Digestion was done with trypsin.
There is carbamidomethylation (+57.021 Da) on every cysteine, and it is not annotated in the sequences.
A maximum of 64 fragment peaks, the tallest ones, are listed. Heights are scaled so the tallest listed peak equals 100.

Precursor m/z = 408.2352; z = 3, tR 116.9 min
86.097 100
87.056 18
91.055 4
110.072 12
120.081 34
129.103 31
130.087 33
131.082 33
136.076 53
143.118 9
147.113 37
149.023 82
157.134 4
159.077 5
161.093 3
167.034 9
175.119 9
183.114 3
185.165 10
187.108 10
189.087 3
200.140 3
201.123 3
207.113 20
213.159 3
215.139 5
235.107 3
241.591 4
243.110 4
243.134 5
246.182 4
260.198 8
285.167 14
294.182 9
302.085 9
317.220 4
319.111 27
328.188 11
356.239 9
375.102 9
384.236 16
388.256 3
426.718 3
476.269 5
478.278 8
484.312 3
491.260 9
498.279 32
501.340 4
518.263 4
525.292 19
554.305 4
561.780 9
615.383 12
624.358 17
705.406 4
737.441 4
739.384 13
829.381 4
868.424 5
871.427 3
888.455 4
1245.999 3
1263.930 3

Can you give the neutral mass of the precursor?
The m/z less the proton mass (1.00728), all multiplied by 3, is 1221.684 Da.

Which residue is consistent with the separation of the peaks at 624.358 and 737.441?
The difference is 113.083, which corresponds to leucine or isoleucine (L/I), residue mass 113.084.

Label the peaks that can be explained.
y1 = 175.119, y4 = 525.292, y5 = 624.358, y6 = 737.441, y8^2+ = 476.269, b2 = 159.077, a2 = 131.082, internal IDV = 328.188, imm. L/I = 86.097, imm. N = 87.056, imm. H = 110.072

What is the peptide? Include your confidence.
SAIDVIVHVNR
Confidence in the match: 0.99
Next best: none

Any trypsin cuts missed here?
None.